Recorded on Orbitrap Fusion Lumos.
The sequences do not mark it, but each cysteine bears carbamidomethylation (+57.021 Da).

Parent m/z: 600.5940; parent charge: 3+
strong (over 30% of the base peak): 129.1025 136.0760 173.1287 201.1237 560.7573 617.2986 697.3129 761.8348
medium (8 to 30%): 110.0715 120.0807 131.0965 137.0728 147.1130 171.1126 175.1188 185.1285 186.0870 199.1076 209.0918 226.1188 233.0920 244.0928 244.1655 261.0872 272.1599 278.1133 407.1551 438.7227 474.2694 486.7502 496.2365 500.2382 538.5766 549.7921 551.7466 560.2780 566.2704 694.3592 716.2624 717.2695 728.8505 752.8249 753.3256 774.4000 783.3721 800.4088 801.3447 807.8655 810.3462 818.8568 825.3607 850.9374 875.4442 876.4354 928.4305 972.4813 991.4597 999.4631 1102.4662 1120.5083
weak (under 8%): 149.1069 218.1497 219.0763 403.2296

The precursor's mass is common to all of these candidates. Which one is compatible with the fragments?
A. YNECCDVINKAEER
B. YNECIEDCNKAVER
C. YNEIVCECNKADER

Choice B, YNECIEDCNKAVER. The counts of b and y ions that match are 7 for A, 15 for B and 6 for C.

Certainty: very strong
Fragment annotation: 175.1188 y1, 403.2296 y3, 474.2694 y4, 876.4354 y7, 438.7227 y7++, 991.4597 y8, 496.2365 y8++, 1120.5083 y9, 560.7573 y9++, 617.2986 y10++, 697.3129 y11++, 761.8348 y12++, 818.8568 y13++, 278.1133 b2, 407.1551 b3, 551.7466 y9-H2O++, 752.8249 y12-H2O++, 753.3256 y12-NH3++, 810.3462 y13-NH3++, 261.0872 b2-NH3, 171.1126 int(AV), 244.0928 int(NE), 136.0760 immonium Y